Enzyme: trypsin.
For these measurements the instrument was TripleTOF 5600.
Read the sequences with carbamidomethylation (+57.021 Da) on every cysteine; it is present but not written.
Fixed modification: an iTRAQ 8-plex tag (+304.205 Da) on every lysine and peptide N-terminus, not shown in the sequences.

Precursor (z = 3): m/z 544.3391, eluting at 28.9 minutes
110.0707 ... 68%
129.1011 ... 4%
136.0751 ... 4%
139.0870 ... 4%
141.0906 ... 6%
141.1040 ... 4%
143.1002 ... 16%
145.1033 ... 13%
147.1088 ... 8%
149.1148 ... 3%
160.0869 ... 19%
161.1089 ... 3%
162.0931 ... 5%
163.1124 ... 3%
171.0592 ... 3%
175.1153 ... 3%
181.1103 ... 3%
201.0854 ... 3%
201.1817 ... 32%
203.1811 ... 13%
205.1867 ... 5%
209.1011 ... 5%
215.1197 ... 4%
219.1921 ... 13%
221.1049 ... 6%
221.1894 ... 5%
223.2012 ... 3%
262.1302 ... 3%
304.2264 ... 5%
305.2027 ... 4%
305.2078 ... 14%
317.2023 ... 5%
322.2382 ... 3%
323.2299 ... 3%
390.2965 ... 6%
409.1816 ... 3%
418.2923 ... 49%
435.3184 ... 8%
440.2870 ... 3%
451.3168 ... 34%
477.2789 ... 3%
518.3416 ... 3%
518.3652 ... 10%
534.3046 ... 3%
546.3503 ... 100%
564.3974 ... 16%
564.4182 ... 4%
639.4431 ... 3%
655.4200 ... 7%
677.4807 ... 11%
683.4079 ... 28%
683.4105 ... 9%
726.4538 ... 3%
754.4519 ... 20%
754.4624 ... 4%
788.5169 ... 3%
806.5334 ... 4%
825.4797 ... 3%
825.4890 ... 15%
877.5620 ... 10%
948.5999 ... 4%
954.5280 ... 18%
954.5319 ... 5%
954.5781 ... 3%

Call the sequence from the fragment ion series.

Charge 3+ and m/z 544.3391 put the neutral mass of the precursor at 1629.995 Da.

y-ion series, C-terminus onward, starting at 19.018 (water plus a proton):
y1 451.3168: +432.2990 = K(+304.21)
y2 564.3974: +113.0806 = L/I
y3 677.4807: +113.0833 = L/I
y4 806.5334: +129.0527 = E
y5 877.5620: +71.0286 = A
y6 948.5999: +71.0379 = A
Intact peptide (MH+) less the final y ion: 682.40 = a gap of unknown composition

The b-ion series, read from the N-terminus, with a start of 1.007 (one proton):
b1 418.2923: +417.2850 = L/I with the terminal +304.21
b2 546.3503: +128.0580 = Q
b3 683.4105: +137.0602 = H
b4 754.4519: +71.0414 = A
b5 825.4890: +71.0371 = A
b6 954.5319: +129.0429 = E
Delta mass, final b ion to full peptide (MH+ minus water): 658.46 = a gap of unknown composition

The peptide LQHAAELIK is the match, with a theoretical mass of 1630.003 Da. The ladders do not distinguish L from I.

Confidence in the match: 99%
Labelled peaks: 546.3503 b2+ | 110.0707 imm. H | 418.2923 b1+ | 451.3168 y1+ | 754.4519 b4+ | 564.3974 y2+ | 825.4890 b5+ | 677.4807 y3+ | 518.3652 a2+ | 877.5620 y5+ | 683.4105 b3+ | 655.4200 a3+ | 390.2965 a1+ | 209.1011 internal HA | 954.5319 b6+ | 806.5334 y4+ | 948.5999 y6+ | 534.3046 b7++ | 726.4538 a4+ | 201.0854 internal AE | 409.1816 internal HAAE | 788.5169 y4-H2O+